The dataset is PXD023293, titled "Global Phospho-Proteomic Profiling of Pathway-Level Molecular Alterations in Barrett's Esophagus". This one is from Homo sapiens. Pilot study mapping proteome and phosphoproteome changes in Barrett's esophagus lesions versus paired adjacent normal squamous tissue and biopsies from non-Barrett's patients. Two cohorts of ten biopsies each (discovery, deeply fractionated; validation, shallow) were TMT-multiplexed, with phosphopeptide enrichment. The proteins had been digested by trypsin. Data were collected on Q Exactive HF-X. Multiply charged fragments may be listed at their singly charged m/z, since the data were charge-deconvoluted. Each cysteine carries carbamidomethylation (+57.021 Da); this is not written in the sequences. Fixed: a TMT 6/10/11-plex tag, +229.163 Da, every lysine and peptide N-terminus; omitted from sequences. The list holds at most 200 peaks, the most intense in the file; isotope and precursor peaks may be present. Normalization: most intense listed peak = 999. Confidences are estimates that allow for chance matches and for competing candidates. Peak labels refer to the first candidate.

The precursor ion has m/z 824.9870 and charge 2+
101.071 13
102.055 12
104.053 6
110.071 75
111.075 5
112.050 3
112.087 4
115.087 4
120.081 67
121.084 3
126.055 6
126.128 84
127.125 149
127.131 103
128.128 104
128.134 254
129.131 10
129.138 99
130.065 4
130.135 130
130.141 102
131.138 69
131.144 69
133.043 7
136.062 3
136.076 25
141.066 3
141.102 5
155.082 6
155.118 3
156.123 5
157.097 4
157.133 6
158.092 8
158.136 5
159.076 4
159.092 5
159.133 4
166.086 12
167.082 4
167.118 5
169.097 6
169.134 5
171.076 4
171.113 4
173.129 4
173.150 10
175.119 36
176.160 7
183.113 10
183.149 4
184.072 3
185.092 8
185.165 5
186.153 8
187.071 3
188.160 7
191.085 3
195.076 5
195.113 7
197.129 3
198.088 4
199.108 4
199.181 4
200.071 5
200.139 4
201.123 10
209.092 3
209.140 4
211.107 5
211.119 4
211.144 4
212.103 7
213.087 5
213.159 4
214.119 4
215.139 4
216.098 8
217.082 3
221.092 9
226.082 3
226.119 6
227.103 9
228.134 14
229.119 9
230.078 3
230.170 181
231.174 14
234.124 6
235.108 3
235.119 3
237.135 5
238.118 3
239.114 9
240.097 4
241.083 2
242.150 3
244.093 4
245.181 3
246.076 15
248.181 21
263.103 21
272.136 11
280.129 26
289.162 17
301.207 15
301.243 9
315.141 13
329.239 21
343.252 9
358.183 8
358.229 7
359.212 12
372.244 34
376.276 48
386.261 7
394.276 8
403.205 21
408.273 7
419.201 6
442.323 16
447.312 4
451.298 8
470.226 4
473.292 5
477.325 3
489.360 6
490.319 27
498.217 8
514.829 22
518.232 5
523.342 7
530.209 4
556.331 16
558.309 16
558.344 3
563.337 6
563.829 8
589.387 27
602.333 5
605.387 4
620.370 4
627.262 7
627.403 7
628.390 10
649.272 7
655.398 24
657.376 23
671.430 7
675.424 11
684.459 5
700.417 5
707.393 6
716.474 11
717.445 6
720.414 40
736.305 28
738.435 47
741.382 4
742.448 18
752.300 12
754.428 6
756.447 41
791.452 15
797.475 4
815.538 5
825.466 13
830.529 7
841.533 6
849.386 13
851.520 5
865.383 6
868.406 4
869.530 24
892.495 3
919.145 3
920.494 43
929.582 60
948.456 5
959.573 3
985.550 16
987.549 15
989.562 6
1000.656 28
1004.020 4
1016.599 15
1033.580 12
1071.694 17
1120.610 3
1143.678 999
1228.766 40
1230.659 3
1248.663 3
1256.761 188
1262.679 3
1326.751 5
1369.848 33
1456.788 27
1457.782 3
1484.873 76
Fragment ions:
166.086	y(1)
280.129	y(2)
359.212	b(1)
716.474	b(2)
815.538	b(3)
929.582	b(4)
514.829	b(5)++
1143.678	b(6)
1256.761	b(7)
1369.848	b(8)
742.448	b(9)++
263.103	y(2)-NH3
563.337	b(6)-H2O++
563.829	b(6)-NH3++
620.370	b(7)-NH3++
1228.766	a(7)
200.139	int IN-CO
201.123	int DI-CO
214.119	int VN
228.134	int IN
229.119	int DI
102.055	imm E
120.081	imm F
230.170	cleaved tag
126.128	tag reporter
127.125	tag reporter
127.131	tag reporter
128.128	tag reporter
128.134	tag reporter
129.131	tag reporter
129.138	tag reporter
130.135	tag reporter
130.141	tag reporter
131.138	tag reporter
131.144	tag reporter
121.084	imm F 13C
231.174	cleaved tag 13C
Top candidate: EKVNVDIINF, probability 99%
Modifications: only the fixed ones; Chemical formula: C70[13C]8H127N15[15N]2O21; Calculated mass: 1647.9602 Da; Precursor mass error: -0.4 ppm; Share of listed intensity explained: 64%; Backbone bonds with an ion: 9 of 9; Neutral mass: 1647.959 Da; Termini: one end was not made by the enzyme; Order taken from the database: none